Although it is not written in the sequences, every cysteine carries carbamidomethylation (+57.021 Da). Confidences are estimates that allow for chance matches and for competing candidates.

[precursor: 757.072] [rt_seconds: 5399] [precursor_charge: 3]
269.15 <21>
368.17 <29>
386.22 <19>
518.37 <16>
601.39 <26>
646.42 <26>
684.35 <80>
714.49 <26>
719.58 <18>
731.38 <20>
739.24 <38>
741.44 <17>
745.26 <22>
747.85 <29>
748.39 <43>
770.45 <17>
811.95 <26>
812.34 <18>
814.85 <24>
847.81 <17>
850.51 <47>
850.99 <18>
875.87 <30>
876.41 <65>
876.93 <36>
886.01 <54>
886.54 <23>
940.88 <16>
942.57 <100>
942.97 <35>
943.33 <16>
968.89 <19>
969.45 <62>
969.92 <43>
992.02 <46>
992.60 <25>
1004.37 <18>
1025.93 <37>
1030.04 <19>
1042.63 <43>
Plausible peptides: {"NATVIAADSGGLQQIEALRVDK": "highly likely, 90%"}
Modifications: none; Molecular formula: C96H165N29O34; Theoretical neutral mass: 2268.2074 Da; Explained intensity: 34%; Backbone bonds with an ion: 8 of 21; Protein match: cGMP-dependent protein kinase (AB1Y20_003056, A0AB34JCB7); Order taken from the database: N1-A2, D8-L18, R19-V20, D21-K22
Explained peaks: {"942.57": "y18^2", "886.01": "y17^2", "850.51": "y16^2", "992.02": "y19^2", "1042.63": "y20^2", "876.93": "b18^2", "368.17": "b4-H2O", "814.85": "y15^2", "269.15": "b3-H2O", "386.22": "b4", "1004.37": "b20^2"}

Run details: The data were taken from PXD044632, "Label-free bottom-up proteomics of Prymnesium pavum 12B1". Source organism: Prymnesium parvum. Experimental condition: strain: 12B1; material: lyophilized cell pellet; extract: tryptic peptides (urea/SDS lysate). Protease: trypsin. Instrument: Orbitrap Fusion (fragmentation by CID). Fragment tolerance: 0.5 m/z.